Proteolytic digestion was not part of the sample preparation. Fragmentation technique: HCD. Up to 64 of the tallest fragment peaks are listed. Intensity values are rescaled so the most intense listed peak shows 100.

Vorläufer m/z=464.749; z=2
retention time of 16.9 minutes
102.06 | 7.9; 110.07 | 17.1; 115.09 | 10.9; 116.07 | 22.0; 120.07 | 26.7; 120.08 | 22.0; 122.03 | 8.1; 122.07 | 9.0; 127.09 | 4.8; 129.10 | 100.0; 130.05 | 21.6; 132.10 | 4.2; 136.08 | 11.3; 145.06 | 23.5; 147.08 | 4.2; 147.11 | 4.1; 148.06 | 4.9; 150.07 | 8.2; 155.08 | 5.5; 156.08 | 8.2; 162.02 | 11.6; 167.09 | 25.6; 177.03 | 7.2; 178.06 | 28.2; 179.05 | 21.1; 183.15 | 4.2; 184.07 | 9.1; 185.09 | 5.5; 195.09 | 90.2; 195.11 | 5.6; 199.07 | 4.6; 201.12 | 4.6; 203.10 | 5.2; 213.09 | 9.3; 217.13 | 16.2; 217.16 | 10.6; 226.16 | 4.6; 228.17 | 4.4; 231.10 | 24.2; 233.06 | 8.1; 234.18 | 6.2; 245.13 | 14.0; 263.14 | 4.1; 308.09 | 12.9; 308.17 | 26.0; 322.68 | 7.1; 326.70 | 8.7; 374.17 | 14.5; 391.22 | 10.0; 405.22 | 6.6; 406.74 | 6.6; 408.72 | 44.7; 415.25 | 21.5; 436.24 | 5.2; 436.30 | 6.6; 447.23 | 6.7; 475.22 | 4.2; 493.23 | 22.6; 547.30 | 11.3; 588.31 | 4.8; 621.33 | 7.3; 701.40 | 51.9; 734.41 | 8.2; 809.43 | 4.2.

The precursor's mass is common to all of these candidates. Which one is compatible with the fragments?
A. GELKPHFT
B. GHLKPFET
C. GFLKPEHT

Option B: GHLKPFET. The number of matched b and y ions is 4 for A, 9 for B and 4 for C.

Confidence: 0.99
Fragment ions: {"b2": 195.09, "y1": 120.07, "b3": 308.17, "a2": 167.09, "y2-H2O": 231.10, "y4": 493.23, "F immonium": 120.08, "H immonium": 110.07, "internal-PFE": 374.17, "y6": 734.41, "y1-H2O": 102.06, "y5": 621.33, "b7²⁺": 405.22, "y7²⁺": 436.24, "b7": 809.43, "y4-H2O": 475.22}